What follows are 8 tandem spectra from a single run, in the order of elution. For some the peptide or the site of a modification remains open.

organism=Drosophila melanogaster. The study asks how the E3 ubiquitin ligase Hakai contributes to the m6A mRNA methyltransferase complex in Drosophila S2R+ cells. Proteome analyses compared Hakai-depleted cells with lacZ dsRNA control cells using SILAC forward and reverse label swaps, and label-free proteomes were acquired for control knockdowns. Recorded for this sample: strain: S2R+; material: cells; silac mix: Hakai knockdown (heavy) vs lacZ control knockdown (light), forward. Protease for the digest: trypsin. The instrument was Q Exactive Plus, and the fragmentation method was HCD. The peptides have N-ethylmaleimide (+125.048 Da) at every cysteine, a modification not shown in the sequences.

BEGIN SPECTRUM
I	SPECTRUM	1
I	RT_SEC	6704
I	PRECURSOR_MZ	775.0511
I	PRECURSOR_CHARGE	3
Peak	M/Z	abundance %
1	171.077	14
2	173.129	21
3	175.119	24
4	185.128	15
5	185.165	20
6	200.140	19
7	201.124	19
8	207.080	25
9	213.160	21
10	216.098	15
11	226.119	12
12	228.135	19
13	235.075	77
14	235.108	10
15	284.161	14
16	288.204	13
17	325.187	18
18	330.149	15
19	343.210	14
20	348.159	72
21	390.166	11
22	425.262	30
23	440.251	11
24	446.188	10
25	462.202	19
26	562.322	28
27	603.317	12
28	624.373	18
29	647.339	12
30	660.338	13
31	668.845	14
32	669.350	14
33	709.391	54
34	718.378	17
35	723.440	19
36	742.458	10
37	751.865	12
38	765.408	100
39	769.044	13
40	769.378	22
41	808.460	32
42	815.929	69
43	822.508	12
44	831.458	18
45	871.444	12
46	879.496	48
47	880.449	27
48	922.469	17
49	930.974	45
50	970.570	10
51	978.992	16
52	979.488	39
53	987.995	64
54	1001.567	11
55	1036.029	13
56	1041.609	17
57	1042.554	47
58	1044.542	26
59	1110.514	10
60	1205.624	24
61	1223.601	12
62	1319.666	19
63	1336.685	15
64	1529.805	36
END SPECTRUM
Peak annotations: y1 175.12 | y2 288.20 | y3 425.26 | y4 562.32 | y5 709.39 | y6 808.46 | y7 879.50 | y7^2 440.25 | y8 1042.55 | y9 1205.62 | y9^2 603.32 | y10 1319.67 | y10^2 660.34 | y12 1529.81 | y12^2 765.41 | y13^2 815.93 | y14^2 880.45 | y15^2 930.97 | y16^2 988.00 | y17^2 1044.54 | b2 235.08 | b3 348.16 | b4 462.20 | y14-18^2 871.44 | y15-17^2 922.47 | y16-18^2 978.99 | y16-17^2 979.49 | y17-17^2 1036.03 | b2-64 171.08 | b3-64 284.16 | b3-18 330.15 | a2 207.08 | precursor-17^3 769.04 | int(SL-28) 173.13 | int(LN-28) 200.14 | int(SL) 201.12 | int(NT) 216.10 | int(LN) 228.14 | int(YA) 235.11 | int(PLN) 325.19 | int(NTET) 446.19 | precursor-17^3+i 769.38
Match: M[+15.9949]SLNTETPLNYYAVFHHLR with an M+1 precursor 99%
Mods: oxidation on M1
Cleavages seen: 16 of 18

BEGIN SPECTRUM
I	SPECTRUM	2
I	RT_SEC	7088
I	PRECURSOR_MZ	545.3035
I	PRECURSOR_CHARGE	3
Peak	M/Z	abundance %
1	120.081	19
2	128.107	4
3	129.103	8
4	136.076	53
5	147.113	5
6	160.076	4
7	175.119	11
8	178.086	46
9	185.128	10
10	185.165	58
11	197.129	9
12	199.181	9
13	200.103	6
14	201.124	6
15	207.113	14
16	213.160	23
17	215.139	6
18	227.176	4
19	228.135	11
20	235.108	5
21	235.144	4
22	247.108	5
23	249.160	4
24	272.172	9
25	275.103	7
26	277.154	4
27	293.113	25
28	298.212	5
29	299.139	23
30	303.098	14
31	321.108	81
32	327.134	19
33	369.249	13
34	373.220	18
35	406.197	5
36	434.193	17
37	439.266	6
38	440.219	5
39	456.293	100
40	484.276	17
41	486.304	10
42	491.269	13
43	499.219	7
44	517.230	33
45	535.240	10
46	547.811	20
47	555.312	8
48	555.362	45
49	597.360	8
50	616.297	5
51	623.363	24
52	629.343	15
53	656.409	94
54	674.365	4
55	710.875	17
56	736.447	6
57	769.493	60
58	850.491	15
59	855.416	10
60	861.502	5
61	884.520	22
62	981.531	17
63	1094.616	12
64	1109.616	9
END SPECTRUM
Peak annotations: y1 175.12 | y2 272.17 | y3 373.22 | y4 486.30 | y5 623.36 | y6 736.45 | y7 850.49 | y8 981.53 | y8^2 491.27 | y9 1094.62 | y9^2 547.81 | y10^2 629.34 | y11^2 710.88 | b2 213.16 | y4-17^2 235.14 | a2 185.17 | int(YYL) 440.22 | imm Y 136.08
Match: IVYYLMNIHITPR with an M+1 precursor 99%
Mods: none
Cleavages seen: 11 of 12

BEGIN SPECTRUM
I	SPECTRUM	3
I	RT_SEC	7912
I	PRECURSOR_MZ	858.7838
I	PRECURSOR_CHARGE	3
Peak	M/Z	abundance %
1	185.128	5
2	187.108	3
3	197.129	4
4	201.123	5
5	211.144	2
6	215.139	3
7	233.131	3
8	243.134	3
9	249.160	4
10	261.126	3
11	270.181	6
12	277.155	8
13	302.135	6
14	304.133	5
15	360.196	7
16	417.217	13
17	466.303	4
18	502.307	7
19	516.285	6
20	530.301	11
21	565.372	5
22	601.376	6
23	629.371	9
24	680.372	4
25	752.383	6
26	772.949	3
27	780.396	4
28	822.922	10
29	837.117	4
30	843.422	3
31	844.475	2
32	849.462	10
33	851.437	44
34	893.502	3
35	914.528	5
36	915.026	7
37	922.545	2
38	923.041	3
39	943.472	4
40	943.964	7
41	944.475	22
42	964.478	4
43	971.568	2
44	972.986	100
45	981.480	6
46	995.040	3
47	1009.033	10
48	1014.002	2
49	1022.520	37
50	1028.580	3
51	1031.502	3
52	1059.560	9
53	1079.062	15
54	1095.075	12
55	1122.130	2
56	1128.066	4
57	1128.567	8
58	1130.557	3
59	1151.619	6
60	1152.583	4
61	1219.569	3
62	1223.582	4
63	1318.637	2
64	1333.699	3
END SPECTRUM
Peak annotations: y13^2 680.37 | y16^2 822.92 | y17^2 851.44 | y18^2 944.48 | y19^2 972.99 | y20^2 1022.52 | y21^2 1079.06 | y22^2 1152.58 | b3 270.18 | b4 417.22 | b5 530.30 | b6 629.37 | y19-17^2 964.48 | y20-17^2 1014.00 | b5-64 466.30 | b6-64 565.37 | a5 502.31 | a6 601.38 | precursor-64^3 837.12 | int(AL) 185.13 | int(TL-18) 197.13 | int(TL) 215.14 | int(M[+15.9949]L-28) 233.13 | int(LE) 243.13 | int(M[+15.9949]L) 261.13 | int(GVM[+15.9949]) 304.13 | int(VM[+15.9949]L) 360.20
Match: LGVM[+15.9949]LVGWGGNNGSTLTAALEANRR with an M+1 precursor 90%
Mods: oxidation on M4
Cleavages seen: 8 of 24

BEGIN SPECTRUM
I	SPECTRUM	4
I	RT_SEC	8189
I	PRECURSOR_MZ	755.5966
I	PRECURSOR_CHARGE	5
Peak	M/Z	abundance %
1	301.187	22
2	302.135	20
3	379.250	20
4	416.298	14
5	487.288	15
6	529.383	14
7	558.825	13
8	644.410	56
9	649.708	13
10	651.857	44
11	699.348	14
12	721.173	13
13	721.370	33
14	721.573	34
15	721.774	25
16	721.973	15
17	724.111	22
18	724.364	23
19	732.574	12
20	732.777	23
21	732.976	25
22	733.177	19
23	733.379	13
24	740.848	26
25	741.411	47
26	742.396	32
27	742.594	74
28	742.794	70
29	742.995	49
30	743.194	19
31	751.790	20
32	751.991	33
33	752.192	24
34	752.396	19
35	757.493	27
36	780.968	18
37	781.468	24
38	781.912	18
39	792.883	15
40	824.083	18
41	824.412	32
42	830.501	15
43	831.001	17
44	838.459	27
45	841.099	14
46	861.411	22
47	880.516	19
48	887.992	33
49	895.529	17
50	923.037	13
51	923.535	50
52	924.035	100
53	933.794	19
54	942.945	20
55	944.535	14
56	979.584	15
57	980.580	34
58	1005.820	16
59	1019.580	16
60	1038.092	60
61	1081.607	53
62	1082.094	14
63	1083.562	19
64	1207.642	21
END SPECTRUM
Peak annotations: y3 416.30 | y4 529.38 | y5 644.41 | y6 757.49 | y6^2 379.25 | y8^2 487.29 | y13^2 792.88 | y14^2 861.41 | y15^2 942.95 | y20^3 824.08 | y30^5 721.17 | y31^5 732.57 | b8 880.52 | b9 979.58 | b10^2 558.83 | b12^2 651.86 | b14^2 781.91 | b15^2 838.46 | b16^2 887.99 | b17^2 944.54 | b22^3 841.10 | b24^3 933.79 | b26^3 1005.82 | precursor-64^5 742.40 | precursor-17^5 751.79 | y30^5+i 721.37 | y30^5+2i 721.57 | y30^5+3i 721.77 | y31^5+i 732.78 | y31^5+2i 732.98 | y31^5+3i 733.18 | precursor-64^5+i 742.59 | precursor-64^5+2i 742.79 | precursor-64^5+3i 743.00 | precursor-17^5+i 751.99 | precursor-17^5+2i 752.19 | precursor-17^5+3i 752.40 | y20^3+i 824.41 | b9+i 980.58
Match: LGPLKLEEVHADPYIVIYHDAM[+15.9949]YDSEIDLIKR with an M+2 precursor 99%
Mods: oxidation on M22
Cleavages seen: 18 of 31

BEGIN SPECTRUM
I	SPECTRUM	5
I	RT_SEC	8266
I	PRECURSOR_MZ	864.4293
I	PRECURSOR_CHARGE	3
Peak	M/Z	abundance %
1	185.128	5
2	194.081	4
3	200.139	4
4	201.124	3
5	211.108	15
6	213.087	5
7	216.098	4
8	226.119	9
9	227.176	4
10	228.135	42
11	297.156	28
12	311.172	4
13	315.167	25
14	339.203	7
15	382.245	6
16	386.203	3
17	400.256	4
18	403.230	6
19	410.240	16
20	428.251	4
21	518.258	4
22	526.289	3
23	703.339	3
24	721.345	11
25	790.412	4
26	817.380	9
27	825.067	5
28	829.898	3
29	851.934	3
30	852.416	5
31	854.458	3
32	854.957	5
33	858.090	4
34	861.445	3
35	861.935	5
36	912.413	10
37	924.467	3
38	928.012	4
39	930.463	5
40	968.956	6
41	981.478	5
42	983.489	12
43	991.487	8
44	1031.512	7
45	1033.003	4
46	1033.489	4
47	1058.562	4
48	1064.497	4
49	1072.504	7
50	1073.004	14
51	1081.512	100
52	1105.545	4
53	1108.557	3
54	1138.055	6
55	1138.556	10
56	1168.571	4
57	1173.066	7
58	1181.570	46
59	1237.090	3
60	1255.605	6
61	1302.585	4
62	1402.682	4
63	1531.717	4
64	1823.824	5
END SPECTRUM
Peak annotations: y3 403.23 | y4 518.26 | y6 703.34 | y7 817.38 | y8 930.46 | y9 1031.51 | y10 1168.57 | y11 1255.61 | y12 1402.68 | y13 1531.72 | y15 1823.82 | y15^2 912.41 | y16^2 968.96 | y18^2 1081.51 | y19^2 1138.06 | y20^2 1181.57 | b2 228.14 | b3 315.17 | b4 428.25 | b9 1058.56 | y3-17 386.20 | y18-18^2 1072.50 | y18-17^2 1073.00 | y20-17^2 1173.07 | y21-17^2 1237.09 | b2-17 211.11 | b3-18 297.16 | b4-18 410.24 | a2 200.14 | a4 400.26 | precursor-17^3 858.09 | int(SL) 201.12 | int(QS) 216.10 | int(PQ) 226.12 | int(LPQ) 339.20 | y19^2+i 1138.56
Match: VQSLPQIYEEFSHTINNADQQK with an M+2 precursor 99%
Mods: none
Cleavages seen: 15 of 21

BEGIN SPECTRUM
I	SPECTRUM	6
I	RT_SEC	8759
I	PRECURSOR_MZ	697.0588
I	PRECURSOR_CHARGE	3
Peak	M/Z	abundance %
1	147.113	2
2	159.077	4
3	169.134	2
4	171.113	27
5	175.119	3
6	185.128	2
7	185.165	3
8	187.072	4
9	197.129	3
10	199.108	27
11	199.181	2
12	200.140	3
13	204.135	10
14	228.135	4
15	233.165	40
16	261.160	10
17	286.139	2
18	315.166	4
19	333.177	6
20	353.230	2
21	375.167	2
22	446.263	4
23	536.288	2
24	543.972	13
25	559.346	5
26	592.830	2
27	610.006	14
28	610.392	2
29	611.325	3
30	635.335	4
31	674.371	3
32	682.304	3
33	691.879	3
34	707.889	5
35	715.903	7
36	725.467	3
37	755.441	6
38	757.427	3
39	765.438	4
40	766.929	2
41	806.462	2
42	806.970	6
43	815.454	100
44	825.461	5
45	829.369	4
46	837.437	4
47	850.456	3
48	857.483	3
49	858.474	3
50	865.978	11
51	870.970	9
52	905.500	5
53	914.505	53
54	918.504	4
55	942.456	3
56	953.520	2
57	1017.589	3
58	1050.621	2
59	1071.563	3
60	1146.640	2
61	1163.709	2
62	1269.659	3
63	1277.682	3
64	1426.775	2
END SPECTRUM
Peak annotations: y1 147.11 | y2 204.14 | y3 333.18 | y4 446.26 | y5 559.35 | y6 674.37 | y7 837.44 | y11 1277.68 | y13^2 766.93 | y14^2 815.45 | y15^2 865.98 | y16^2 914.51 | y16^3 610.01 | b2 261.16 | y3-18 315.17 | y16-18^2 905.50 | a2 233.17 | int(EG-28) 159.08 | int(PV-28) 169.13 | int(PT-28) 171.11 | int(EG) 187.07 | int(PV) 197.13 | int(PT) 199.11 | int(PVR) 353.23
Match: FIPTPVRPPFVYDIIEGK with an M+1 precursor 99%
Mods: none
Cleavages seen: 12 of 17

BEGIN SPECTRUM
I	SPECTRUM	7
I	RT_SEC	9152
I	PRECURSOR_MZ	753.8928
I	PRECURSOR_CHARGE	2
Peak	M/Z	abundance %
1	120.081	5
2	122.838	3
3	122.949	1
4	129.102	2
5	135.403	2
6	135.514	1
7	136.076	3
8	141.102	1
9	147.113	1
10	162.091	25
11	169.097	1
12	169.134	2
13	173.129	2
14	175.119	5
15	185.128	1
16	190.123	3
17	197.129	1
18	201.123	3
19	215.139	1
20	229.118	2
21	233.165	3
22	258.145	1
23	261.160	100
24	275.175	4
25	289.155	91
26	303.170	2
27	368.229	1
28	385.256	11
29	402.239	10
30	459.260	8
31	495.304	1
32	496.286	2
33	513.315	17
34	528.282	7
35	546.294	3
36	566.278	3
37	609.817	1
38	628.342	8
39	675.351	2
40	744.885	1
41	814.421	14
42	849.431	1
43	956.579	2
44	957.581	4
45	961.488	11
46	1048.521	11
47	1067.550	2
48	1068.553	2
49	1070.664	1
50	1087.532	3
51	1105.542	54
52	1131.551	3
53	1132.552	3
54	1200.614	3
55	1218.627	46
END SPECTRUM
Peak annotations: y1 175.12 | y3 385.26 | y4 513.32 | y5 628.34 | y6 814.42 | y7 961.49 | y8 1048.52 | y9 1105.54 | y10 1218.63 | y10^2 609.82 | b2 289.16 | b3 402.24 | b4 459.26 | b5 546.29 | y3-17 368.23 | y4-18 495.30 | y4-17 496.29 | y9-18 1087.53 | y10-18 1200.61 | b5-18 528.28 | b6-18 675.35 | a2 261.16 | precursor-18^2 744.89 | int(IGS) 258.15 | imm F 120.08 | imm Y 136.08
Match: [+26.0157]-VYIGSFWDQPLR 75%; none of these 25%

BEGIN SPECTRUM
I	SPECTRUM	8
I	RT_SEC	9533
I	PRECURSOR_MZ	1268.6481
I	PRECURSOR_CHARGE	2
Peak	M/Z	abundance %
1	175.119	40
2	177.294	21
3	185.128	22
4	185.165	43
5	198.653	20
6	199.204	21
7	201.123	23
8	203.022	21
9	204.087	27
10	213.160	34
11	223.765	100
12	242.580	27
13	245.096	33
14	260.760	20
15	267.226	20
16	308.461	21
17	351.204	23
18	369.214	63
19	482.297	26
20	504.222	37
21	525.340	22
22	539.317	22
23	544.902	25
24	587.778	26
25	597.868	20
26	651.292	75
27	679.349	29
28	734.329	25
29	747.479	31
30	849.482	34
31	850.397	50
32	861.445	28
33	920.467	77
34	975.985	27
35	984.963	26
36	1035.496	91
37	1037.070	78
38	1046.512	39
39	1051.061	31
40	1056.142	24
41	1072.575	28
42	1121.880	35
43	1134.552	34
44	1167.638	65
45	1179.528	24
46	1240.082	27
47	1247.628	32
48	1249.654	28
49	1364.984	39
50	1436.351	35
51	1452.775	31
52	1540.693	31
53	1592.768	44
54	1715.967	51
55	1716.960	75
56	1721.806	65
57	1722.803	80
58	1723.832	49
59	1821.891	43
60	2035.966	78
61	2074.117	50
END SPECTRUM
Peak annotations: y1 175.12 | y3 504.22 | y4 651.29 | y7 920.47 | y8 1035.50 | y9 1134.55 | y13 1592.77 | y14 1721.81 | y18 2035.97 | b2 213.16 | b4-18 369.21 | b5-18 482.30 | b6-18 539.32 | a2 185.17 | y14+i 1722.80
Match: VISSLGGTVEDTELVDGLVFTCR with an M+1 precursor 90%
Mods: only the fixed ones
Cleavages seen: 10 of 22